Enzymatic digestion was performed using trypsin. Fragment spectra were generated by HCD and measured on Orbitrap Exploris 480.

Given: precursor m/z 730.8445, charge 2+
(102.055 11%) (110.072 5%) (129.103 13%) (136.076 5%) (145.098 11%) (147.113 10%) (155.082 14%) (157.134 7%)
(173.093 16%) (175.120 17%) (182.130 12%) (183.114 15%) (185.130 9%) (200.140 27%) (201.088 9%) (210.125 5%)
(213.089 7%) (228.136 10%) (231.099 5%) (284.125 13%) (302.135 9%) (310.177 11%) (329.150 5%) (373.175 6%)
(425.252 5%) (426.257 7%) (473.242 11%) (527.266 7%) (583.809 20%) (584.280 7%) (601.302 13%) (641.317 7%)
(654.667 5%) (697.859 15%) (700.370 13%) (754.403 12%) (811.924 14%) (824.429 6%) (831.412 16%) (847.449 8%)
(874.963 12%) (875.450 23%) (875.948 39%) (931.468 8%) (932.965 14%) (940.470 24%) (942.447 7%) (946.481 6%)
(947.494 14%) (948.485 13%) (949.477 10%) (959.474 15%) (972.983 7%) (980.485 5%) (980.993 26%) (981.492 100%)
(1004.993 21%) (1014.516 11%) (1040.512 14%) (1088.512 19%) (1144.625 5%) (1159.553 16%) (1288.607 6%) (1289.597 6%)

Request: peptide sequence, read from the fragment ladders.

The precursor ion at m/z 730.8445 carries charge 2+, so its neutral mass is 1459.674 Da.

y ions in order from the C-terminus, measured from water plus a proton (19.018):
y1 147.113: +128.095 = K
y2 310.177: +163.064 = Y
y3 473.242: +163.065 = Y
y4 601.302: +128.060 = Q
y5 700.370: +99.068 = V
y6 831.412: +131.042 = M
y7 959.474: +128.062 = Q
y8 1088.512: +129.038 = E
y9 1159.553: +71.041 = A
y10 1288.607: +129.054 = E
The gap from the last y ion to the whole peptide (MH+) is 172.07, which corresponds to a gap that fits A + T (order open)

b-ion series, N-terminus onward, starting at 1.007 (a proton):
b2 173.093: +172.086 = a gap that fits A + T (order open)
b3 302.135: +129.042 = E
b4 373.175: +71.040 = A

Reading, N- to C-terminus: [172.086 Da]EAEQMVQYYK (unresolved stretches are given as masses).

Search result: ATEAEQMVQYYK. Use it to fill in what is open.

172.086 = AT (calculated 172.085)
The peptide's calculated mass is 1459.665 Da.

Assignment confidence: near certain, 99%
Assignments:
mz,ion
102.055,imm E
129.103,y(1)-H2O
136.076,imm Y
145.098,a(2)
147.113,y(1)
155.082,b(2)-H2O
173.093,b(2)
284.125,b(3)-H2O
302.135,b(3)
310.177,y(2)
329.150,AEQ internal
373.175,b(4)
473.242,y(3)
584.280,y(4)-NH3
601.302,y(4)
700.370,y(5)
831.412,y(6)
942.447,y(7)-NH3
959.474,y(7)
1088.512,y(8)
1159.553,y(9)
1288.607,y(10)